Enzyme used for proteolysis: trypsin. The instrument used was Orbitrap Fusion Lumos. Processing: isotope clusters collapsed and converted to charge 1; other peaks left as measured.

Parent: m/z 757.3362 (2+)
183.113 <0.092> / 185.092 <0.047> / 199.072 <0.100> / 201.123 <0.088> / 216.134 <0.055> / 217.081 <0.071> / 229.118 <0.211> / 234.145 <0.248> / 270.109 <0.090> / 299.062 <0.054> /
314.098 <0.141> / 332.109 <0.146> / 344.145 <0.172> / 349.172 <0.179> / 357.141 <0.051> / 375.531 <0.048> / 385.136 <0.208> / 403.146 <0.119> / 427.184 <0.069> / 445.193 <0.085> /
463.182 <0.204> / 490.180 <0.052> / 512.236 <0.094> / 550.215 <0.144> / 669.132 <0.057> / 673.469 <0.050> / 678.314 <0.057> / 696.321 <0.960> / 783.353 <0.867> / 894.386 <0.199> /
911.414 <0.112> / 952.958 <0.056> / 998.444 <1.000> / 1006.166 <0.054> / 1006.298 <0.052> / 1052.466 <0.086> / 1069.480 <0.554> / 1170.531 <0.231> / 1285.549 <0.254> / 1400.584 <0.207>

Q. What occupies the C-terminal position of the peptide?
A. Lysine (K)

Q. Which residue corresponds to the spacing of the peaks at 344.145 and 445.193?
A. Measured gap 101.048 versus residue mass 101.048: a match to threonine (T).

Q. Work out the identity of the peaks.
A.
998.444  y9+
696.321  y6+
783.353  y7+
1069.480  y10+
1285.549  y12+
234.145  y2+
1170.531  y11+
229.118  b2+
1400.584  y13+
463.182  internal PSYD
894.386  y8-NH3+
349.172  y3+
344.145  b3+
332.109  internal DDT
550.215  internal PSYDS
314.098  internal DDT-H2O
403.146  internal DDTA
911.414  y8+
199.072  internal DT-H2O
512.236  y4+
201.123  a2+
445.193  b4+
217.081  internal DT
427.184  b4-H2O+
678.314  y6-H2O+
216.134  y2-H2O+
185.092  internal SP

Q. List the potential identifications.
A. {"IDDTASQSPSYDSK": 0.99}

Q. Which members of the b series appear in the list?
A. b2, b3 and b4.

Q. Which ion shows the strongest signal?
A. m/z 998.444 corresponds to y9+, i.e. the last 9 residues (SQSPSYDSK), charge 1+.

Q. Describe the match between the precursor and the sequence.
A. Against the calculated m/z of 757.3363, the error is -0.1 ppm.